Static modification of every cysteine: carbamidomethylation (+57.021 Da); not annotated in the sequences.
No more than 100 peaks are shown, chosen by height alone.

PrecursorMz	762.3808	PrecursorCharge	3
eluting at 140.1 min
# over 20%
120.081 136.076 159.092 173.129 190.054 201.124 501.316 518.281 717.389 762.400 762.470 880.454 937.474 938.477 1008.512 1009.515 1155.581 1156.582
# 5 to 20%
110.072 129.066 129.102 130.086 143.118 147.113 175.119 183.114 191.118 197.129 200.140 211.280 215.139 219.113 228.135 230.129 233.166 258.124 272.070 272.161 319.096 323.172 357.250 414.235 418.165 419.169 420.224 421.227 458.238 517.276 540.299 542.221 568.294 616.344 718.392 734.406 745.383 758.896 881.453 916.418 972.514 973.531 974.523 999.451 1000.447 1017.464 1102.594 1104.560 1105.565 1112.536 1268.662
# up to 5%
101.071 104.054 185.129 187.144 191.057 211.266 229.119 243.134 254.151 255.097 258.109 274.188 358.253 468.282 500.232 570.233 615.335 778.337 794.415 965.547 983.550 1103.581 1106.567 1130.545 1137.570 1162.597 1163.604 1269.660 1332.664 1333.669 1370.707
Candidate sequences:
* SLAWSADGQTLFAGYTDNLVR (almost certain)
Modifications: none
Monoisotopic mass: 2284.1124 Da
Observed mass: 2284.121 Da
Order not fixed by the main ion series: S1-L2, S5-Q9, N18-L19
Peak annotations: [(101.071, "immonium Q"), (120.081, "immonium F"), (129.066, "internal AG"), (136.076, "immonium Y"), (159.092, "immonium W"), (173.129, "a2"), (175.119, "y1"), (183.114, "b2-H2O"), (185.129, "internal LA"), (187.144, "internal TL-CO"), (191.118, "internal FA-CO"), (197.129, "internal TL-H2O"), (200.140, "internal NL-CO"), (201.124, "b2"), (215.139, "internal TL"), (219.113, "internal FA"), (228.135, "internal NL"), (230.129, "internal AW-CO"), (254.151, "b3-H2O"), (258.124, "internal AW"), (272.161, "b3"), (274.188, "y2"), (458.238, "b4"), (501.316, "y4"), (616.344, "y5"), (717.389, "y6"), (718.392, "y6+i"), (880.454, "y7"), (881.453, "y7+i"), (916.418, "b9"), (937.474, "y8"), (938.477, "y8+i"), (999.451, "b10-H2O"), (1000.447, "b10-H2O+i"), (1008.512, "y9"), (1009.515, "y9+i"), (1017.464, "b10"), (1112.536, "b11-H2O"), (1130.545, "b11"), (1137.570, "y10-H2O"), (1155.581, "y10"), (1156.582, "y10+i"), (1268.662, "y11"), (1269.660, "y11+i")]

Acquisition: The sample was taken from Homo sapiens. Sample conditions: material: stimulated saliva; extract: LysC and trypsin digest; method: nano-LC C18 reversed phase, Q Exactive HF, top12 DDA HCD. The fragmentation method was HCD.